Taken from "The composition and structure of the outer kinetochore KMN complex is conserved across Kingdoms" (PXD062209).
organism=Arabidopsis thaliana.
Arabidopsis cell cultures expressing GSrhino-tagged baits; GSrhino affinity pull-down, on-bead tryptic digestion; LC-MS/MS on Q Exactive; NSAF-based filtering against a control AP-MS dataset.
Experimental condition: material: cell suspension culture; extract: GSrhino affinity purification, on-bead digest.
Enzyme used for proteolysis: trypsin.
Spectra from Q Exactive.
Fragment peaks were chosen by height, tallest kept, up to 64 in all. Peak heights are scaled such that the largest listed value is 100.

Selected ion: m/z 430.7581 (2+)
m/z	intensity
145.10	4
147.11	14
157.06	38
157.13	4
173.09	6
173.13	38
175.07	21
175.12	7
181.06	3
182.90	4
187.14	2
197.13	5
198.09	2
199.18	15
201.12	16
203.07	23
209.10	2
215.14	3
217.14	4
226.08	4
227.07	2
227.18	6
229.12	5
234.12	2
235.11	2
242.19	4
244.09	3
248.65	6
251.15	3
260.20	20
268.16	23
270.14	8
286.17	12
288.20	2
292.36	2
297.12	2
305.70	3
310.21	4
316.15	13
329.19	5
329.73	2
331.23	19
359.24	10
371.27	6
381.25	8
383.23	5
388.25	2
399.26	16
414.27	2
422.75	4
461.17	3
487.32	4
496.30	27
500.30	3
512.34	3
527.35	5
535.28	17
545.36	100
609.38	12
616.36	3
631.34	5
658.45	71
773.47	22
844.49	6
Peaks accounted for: TA-CO internal at 145.10 | y1 at 147.11 | TA internal at 173.09 | a2 at 175.07 | IT-CO internal at 187.14 | IT-H2O internal at 197.13 | II-CO internal at 199.18 | DI-CO internal at 201.12 | b2 at 203.07 | IT internal at 215.14 | II internal at 227.18 | DI internal at 229.12 | y2-H2O at 242.19 | y2 at 260.20 | ITA-H2O internal at 268.16 | ITA internal at 286.17 | b3 at 316.15 | y6++ at 329.73 | y3 at 331.23 | IITA internal at 399.26 | y4-H2O at 414.27 | y5-H2O at 527.35 | y5 at 545.36 | y6 at 658.45 | y7 at 773.47
First choice: SDIITALK
Est. probability: 99%
Close rivals: none close
Elemental formula: C38H69N9O13 | Precursor error: +0.2 ppm | Explained intensity: 62% | Bond coverage: 6 of 7 | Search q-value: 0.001 | Observed mass: 859.502 Da